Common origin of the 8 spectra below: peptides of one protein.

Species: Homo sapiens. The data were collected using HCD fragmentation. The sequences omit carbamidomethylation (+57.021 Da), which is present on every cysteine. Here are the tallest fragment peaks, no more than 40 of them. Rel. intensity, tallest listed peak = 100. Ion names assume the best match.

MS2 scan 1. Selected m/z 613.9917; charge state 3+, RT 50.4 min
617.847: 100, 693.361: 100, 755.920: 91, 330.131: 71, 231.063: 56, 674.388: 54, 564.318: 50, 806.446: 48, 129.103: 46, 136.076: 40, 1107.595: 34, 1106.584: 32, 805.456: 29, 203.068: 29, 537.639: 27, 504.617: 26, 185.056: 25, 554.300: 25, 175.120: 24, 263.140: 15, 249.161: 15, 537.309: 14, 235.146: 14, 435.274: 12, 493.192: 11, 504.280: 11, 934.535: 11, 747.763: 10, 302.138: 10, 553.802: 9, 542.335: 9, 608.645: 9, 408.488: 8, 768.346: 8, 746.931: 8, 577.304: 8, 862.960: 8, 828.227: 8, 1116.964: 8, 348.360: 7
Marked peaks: {"175.120": "y1", "435.274": "y3", "564.318": "y4", "693.361": "y5", "806.446": "y6", "934.535": "y7", "1106.584": "y9", "553.802": "y9²⁺", "617.847": "y10²⁺", "674.388": "y11²⁺", "755.920": "y12²⁺", "504.280": "y12³⁺", "805.456": "y13²⁺", "537.309": "y13³⁺", "231.063": "b2", "330.131": "b3", "493.192": "b4", "203.068": "a2", "302.138": "a3", "235.146": "int(VY-CO)", "263.140": "int(VY)", "136.076": "immonium Y", "537.639": "y13³⁺ iso1", "1107.595": "y9 iso1"}
Best hit: DDVYIKGDKLEEFLR
Confidence: near certain, 99%

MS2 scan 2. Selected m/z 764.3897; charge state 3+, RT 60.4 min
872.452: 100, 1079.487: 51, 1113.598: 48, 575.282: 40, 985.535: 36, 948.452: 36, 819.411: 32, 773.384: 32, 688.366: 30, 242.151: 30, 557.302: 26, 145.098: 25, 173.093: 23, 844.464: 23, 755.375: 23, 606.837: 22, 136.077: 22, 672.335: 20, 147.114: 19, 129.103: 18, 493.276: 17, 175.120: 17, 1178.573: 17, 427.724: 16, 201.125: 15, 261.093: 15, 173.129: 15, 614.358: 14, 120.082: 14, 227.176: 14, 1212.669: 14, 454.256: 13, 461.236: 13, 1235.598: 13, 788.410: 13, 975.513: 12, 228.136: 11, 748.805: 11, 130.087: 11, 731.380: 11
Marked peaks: {"147.114": "y1", "461.236": "y4", "575.282": "y5", "688.366": "y6", "819.411": "y7", "948.452": "y8", "1079.487": "y9", "557.302": "b5", "672.335": "b6", "773.384": "b7", "872.452": "b8", "985.535": "b9", "493.276": "b9²⁺", "1113.598": "b10", "1212.669": "b11", "606.837": "b11²⁺", "129.103": "y1-H2O", "130.087": "y1-NH3", "201.125": "y2-NH3", "755.375": "b7-H2O", "427.724": "b8-H2O²⁺", "145.098": "int(TA-CO)", "173.093": "int(TA)", "228.136": "int(QV)", "242.151": "int(LQ)", "261.093": "int(ME)"}
Best hit: RTALDDTVLQVMEMINENAK
Confidence: near certain, 99%

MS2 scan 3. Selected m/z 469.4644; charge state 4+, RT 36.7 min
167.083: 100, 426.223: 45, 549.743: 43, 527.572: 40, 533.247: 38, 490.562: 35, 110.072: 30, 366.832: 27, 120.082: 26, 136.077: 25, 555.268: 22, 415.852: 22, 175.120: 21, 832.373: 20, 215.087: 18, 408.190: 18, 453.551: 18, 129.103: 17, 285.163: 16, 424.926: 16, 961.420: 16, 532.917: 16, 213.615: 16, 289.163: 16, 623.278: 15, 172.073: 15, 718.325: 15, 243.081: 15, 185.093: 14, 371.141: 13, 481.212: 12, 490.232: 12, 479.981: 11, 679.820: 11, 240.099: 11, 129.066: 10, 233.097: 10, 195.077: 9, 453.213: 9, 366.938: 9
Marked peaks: {"175.120": "y1", "289.163": "y2", "426.223": "y3", "213.615": "y3²⁺", "555.268": "y4", "718.325": "y5", "832.373": "y6", "961.420": "y7", "481.212": "y7²⁺", "549.743": "y8²⁺", "366.832": "y8³⁺", "623.278": "y9²⁺", "415.852": "y9³⁺", "679.820": "y10²⁺", "453.551": "y10³⁺", "243.081": "b2-H2O", "371.141": "b3-H2O", "233.097": "a2", "110.072": "immonium H", "120.082": "immonium F", "136.077": "immonium Y"}
Best hit: EMQQLFHENYEHNR
Confidence: near certain, 99%

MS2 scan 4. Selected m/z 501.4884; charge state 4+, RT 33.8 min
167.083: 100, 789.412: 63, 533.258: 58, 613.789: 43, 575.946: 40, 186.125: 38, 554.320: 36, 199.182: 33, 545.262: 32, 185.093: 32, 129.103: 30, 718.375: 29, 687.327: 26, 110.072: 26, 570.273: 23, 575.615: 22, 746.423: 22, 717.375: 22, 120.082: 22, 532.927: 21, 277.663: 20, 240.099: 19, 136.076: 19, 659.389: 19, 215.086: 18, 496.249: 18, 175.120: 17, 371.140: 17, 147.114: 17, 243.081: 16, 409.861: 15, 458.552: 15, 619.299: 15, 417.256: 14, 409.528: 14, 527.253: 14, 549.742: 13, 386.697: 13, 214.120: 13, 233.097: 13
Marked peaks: {"147.114": "y1", "417.256": "y3", "554.320": "y4", "277.663": "y4²⁺", "545.262": "y8²⁺", "613.789": "y9²⁺", "409.528": "y9³⁺", "687.327": "y10²⁺", "458.552": "y10³⁺", "496.249": "y11³⁺", "129.103": "y1-H2O", "243.081": "b2-H2O", "371.140": "b3-H2O", "233.097": "a2", "110.072": "immonium H", "120.082": "immonium F", "136.076": "immonium Y", "409.861": "y9³⁺ iso1"}
Best hit: EMQQLFHENYEHNRK
Confidence: near certain, 99%

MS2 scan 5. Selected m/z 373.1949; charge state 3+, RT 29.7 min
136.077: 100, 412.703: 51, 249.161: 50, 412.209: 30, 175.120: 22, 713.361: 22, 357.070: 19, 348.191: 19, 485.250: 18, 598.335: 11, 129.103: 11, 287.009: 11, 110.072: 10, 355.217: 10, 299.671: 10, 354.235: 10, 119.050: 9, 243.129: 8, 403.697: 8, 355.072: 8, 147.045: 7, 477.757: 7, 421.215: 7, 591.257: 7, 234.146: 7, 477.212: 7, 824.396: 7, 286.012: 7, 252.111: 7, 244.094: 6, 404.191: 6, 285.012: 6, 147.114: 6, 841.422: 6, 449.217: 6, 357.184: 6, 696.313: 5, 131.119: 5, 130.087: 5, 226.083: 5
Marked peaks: {"147.114": "y1", "234.146": "y2", "348.191": "y3", "485.250": "y4", "243.129": "y4²⁺", "598.335": "y5", "299.671": "y5²⁺", "713.361": "y6", "357.184": "y6²⁺", "841.422": "y7", "421.215": "y7²⁺", "477.757": "y8²⁺", "129.103": "y1-H2O", "130.087": "y1-NH3", "824.396": "y7-NH3", "412.209": "y7-H2O²⁺", "412.703": "y7-NH3²⁺", "249.161": "a2", "244.094": "int(QD)", "252.111": "int(HN)", "110.072": "immonium H", "136.077": "immonium Y"}
Best hit: YIQDLHNSK
Confidence: near certain, 99%

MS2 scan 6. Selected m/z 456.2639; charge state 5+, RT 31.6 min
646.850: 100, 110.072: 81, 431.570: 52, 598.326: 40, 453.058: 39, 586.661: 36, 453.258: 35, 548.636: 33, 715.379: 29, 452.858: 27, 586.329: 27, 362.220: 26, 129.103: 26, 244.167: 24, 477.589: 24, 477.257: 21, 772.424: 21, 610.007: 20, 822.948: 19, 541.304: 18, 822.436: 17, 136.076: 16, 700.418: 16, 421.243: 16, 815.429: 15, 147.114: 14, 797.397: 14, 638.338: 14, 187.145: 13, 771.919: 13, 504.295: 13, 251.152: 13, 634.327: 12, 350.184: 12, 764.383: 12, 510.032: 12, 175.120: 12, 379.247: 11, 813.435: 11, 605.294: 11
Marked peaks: {"175.120": "y1", "797.397": "y6", "477.257": "y7²⁺", "541.304": "y8²⁺", "598.326": "y9²⁺", "646.850": "y10²⁺", "431.570": "y10³⁺", "715.379": "y11²⁺", "771.919": "y12²⁺", "548.636": "y13³⁺", "586.329": "y14³⁺", "610.007": "y15³⁺", "379.247": "b3", "638.338": "y10-NH3²⁺", "813.435": "y13-H2O²⁺", "362.220": "b3-NH3", "504.295": "b5-NH3", "452.858": "prec-NH3⁵⁺", "251.152": "int(IH)", "110.072": "immonium H", "136.076": "immonium Y", "453.058": "prec-NH3⁵⁺ iso1", "453.258": "prec-NH3⁵⁺ iso2", "586.661": "y14³⁺ iso1", "772.424": "y12²⁺ iso1"}
Best hit: KIHAAITLHPNKRPAYQYR
Confidence: near certain, 99%

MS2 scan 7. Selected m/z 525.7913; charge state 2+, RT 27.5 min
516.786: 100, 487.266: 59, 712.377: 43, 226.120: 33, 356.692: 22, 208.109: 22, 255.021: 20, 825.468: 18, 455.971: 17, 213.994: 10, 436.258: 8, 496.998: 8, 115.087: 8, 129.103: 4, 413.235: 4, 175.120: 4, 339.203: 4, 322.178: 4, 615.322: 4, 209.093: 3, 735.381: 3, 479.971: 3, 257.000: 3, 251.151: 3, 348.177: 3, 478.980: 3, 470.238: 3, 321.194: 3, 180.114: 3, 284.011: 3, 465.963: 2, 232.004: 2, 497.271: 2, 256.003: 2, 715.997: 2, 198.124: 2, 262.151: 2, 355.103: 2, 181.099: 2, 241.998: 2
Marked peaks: {"175.120": "y1", "262.151": "y2", "487.266": "y4", "615.322": "y5", "712.377": "y6", "356.692": "y6²⁺", "825.468": "y7", "413.235": "y7²⁺", "226.120": "b2", "339.203": "b3", "436.258": "b4", "470.238": "y4-NH3", "348.177": "y6-NH3²⁺", "208.109": "b2-H2O", "209.093": "b2-NH3", "321.194": "b3-H2O", "322.178": "b3-NH3", "198.124": "a2", "516.786": "prec-H2O²⁺"}
Best hit: QPLPQPQSR
Confidence: near certain, 99%

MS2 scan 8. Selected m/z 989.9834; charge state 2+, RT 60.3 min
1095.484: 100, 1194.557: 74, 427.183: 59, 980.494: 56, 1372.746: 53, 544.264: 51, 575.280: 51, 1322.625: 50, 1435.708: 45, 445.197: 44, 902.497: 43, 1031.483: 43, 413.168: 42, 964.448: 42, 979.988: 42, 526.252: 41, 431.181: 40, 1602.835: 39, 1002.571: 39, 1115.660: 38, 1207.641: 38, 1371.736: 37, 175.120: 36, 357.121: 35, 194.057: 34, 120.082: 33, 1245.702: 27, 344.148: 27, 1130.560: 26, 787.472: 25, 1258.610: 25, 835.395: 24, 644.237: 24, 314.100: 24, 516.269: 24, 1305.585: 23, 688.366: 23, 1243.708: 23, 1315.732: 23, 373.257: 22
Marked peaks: {"575.280": "y5", "688.366": "y6", "835.395": "y7", "964.448": "y8", "1095.484": "y9", "1194.557": "y10", "1322.625": "y11", "1435.708": "y12", "344.148": "b3", "445.197": "b4", "544.264": "b5", "1031.483": "y9-CH4SO", "1130.560": "y10-CH4SO", "1258.610": "y11-CH4SO", "1305.585": "y11-NH3", "427.183": "b4-H2O", "526.252": "b5-H2O", "516.269": "a5", "431.181": "int(DDTV)"}
Best hit: LDDTVLQVMEM(ox)INENAK
Confidence: near certain, 99%

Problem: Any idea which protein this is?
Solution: Chondroitin sulfate synthase 3 (CHSY3, Q70JA7).

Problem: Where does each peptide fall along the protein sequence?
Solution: QPLPQPQSR (61-69), DDVYIKGDKLEEFLR (262-276), EMQQLFHENYEHNR (362-375), EMQQLFHENYEHNRK (362-376), YIQDLHNSK (378-386), KIHAAITLHPNKRPAYQYR (386-404), RTALDDTVLQVMEMINENAK (492-511), LDDTVLQVMEMINENAK (495-511).

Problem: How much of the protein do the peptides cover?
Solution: 86 of 882 residues; coverage 10%.